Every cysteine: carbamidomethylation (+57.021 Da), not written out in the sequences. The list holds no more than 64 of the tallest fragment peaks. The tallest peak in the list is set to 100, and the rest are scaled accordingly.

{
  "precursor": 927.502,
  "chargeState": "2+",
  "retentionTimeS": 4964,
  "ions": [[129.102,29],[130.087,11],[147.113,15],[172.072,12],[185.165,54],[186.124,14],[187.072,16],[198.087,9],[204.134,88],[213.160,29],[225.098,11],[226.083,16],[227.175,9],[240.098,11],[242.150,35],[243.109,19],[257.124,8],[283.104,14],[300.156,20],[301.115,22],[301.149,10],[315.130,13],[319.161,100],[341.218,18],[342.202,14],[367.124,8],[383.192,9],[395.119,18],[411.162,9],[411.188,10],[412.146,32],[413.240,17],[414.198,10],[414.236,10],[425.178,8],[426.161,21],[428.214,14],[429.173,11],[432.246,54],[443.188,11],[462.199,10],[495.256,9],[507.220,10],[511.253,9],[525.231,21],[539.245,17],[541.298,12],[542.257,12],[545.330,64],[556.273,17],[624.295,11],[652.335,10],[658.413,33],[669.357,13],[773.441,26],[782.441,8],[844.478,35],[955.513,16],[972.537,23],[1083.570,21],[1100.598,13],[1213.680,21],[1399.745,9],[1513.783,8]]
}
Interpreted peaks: 129.10: y1-H2O, 130.09: y1-NH3, 147.11: y1, 172.07: int. NG, 185.17: a2, 186.12: y2-H2O, 187.07: int. GE, 204.13: y2, 213.16: b2, 227.18: int. IL, 242.15: int. LQ, 243.11: int. QN, 257.12: int. QQ, 283.10: int. NGE-H2O, 300.16: int. GEL, 301.12: int. NGE, 301.15: y3-H2O, 315.13: int. QAD, 319.16: y3, 341.22: b3, 342.20: int. DIL, 413.24: int. ADIL, 414.20: int. NGEL, 414.24: y4-H2O, 428.21: int. GELQ, 429.17: int. QNGE, 432.25: y4, 443.19: int. QQAD, 495.26: b5-NH3, 545.33: y5, 624.30: b6-NH3, 658.41: y6, 773.44: y7, 844.48: y8, 955.51: y9-NH3, 972.54: y9, 1083.57: y10-NH3, 1100.60: y10, 1213.68: y11, 1399.75: y13, 1513.78: y14
Matches:
1. VLQNGELQQADILIDGK (99%)
Mods: none | Chemical formula: C80H136N22O28 | Monoisotopic mass: 1852.9894 Da | Explained intensity: 76% | Bond coverage: 14 of 16 | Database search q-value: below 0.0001 | From protein: Dihydroorotase (pyrC, P65905) | Residues: 9-25 | Observed mass: 1852.989 Da | Stretches of unproven order: V1-L2, G5-E6

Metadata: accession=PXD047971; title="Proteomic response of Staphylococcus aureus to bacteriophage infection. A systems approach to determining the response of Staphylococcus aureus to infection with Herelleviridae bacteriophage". The sample was taken from Staphylococcus aureus. Experimental condition: strain: SA191REV (sequence type 239); material: cells; medium: LB. Cleaved with trypsin. Data were collected on Q Exactive HF.